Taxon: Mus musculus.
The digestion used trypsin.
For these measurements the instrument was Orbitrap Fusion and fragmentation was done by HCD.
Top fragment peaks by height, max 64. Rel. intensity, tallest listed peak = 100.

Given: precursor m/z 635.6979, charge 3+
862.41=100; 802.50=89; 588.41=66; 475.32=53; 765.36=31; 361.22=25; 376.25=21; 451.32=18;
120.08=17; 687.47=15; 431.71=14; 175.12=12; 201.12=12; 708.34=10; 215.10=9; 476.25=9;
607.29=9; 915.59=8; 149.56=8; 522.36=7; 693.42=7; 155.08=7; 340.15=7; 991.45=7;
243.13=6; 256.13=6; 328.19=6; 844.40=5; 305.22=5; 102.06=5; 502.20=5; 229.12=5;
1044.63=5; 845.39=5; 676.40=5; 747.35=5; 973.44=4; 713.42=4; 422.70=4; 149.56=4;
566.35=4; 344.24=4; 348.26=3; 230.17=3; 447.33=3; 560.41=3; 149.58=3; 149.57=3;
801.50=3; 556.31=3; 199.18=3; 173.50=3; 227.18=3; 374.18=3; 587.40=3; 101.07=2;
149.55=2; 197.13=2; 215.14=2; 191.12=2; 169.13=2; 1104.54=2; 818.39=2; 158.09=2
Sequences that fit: {"LLQSNPVLEAFGNAK[+304.2071]": 0.70}
Annotated peaks:
- imm(Q), 101.07
- imm(E), 102.06
- imm(F), 120.08
- a2, 199.18
- b2, 227.18
- intact tag, 305.22
- y1, 451.32
- y2, 522.36
- b5, 556.31
- y4-17, 676.40
- y4, 693.42